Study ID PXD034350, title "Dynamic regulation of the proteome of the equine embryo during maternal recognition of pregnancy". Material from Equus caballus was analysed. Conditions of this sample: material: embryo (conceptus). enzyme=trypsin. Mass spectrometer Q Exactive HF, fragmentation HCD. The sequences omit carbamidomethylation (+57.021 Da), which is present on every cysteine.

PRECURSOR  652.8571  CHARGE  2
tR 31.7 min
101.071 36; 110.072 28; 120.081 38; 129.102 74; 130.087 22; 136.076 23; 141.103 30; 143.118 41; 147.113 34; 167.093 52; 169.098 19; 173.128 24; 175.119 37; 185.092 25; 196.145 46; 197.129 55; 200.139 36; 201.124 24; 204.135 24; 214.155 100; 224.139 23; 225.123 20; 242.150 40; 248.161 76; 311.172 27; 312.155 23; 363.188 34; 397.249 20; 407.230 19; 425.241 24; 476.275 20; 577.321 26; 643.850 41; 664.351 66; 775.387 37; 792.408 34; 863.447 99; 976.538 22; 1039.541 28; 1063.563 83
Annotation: 147.11: y1 +K | 248.16: y2 +T | 363.19: y3 +D | 476.28: y4 +L | 577.32: y5 +T | 664.35: y6 +S | 792.41: y7 +Q | 863.45: y8 +A | 976.54: y9 +L | 1063.56: y10 +S | 242.15: b2 +QL | 129.10: y1-H2O | 130.09: y1-NH3 | 775.39: y7-NH3 | 224.14: b2-H2O | 225.12: b2-NH3 | 311.17: b3-H2O | 312.16: b3-NH3 | 425.24: b4-NH3 | 1039.54: b10-H2O | 101.07: a1 | 214.16: a2 | 643.85: precursor-H2O(2+) | 173.13: internal LS-CO | 201.12: internal LS
Peptide candidates: {"QLSLAQSTLDTK": "99%"}
Elemental formula: C55H97N15O21
Calculated mass: 1303.6983 Da
Intensity explained: 68%
Bonds covered: 10 of 11
Observed mass: 1303.700 Da